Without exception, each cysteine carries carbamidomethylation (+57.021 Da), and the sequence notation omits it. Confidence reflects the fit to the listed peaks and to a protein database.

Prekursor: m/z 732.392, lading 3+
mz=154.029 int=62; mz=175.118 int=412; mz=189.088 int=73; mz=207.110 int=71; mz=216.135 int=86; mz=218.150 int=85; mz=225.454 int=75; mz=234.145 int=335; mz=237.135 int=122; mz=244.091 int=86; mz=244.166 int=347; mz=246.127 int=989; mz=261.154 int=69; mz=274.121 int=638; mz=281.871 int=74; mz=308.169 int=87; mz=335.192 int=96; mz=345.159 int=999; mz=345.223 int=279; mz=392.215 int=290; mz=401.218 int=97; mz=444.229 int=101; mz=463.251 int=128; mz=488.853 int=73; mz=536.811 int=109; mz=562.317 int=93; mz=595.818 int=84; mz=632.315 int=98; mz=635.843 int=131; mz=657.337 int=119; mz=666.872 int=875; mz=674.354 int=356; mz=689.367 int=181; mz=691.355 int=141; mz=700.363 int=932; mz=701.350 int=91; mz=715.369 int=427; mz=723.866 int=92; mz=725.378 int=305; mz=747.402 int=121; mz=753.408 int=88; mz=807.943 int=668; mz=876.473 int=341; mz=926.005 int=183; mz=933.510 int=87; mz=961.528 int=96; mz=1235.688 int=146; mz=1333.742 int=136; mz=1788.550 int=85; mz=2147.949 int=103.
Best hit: CLAVHPDRITIATGQVAGTSK
Estimated probability: 0.99
Chemical formula: C93H159N29O30S; Monoisotopic mass: 2194.1528 Da; Matched intensity: 50%; Precursor neutral mass: 2194.154 Da; Residues whose order the peaks leave open: C1-L2, P6-A12, S20-K21
Fragment matches:
m/z 189.088: int TS
m/z 216.135: y2-18
m/z 234.145: y2
m/z 237.135: int VH
m/z 246.127: a2
m/z 274.121: b2
m/z 308.169: int AVH
m/z 335.192: y3
m/z 345.159: b3
m/z 392.215: y4
m/z 444.229: b4
m/z 463.251: y5
m/z 562.317: y6
m/z 674.354: b12(2+)
m/z 747.402: y8
m/z 753.408: b14(2+)
m/z 807.943: y16(2+)
m/z 876.473: y17(2+)
m/z 926.005: y18(2+)
m/z 961.528: y19(2+)

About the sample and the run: Derived from Homo sapiens. The sample: material: lung tissue; clinical group: adjacent non-tumor lung; method: label-free LC-MS/MS, Q Exactive, basic reversed-phase fractionation; fraction: bRPLC fraction 03. The proteins had been digested by trypsin. Fragmentation was carried out by HCD.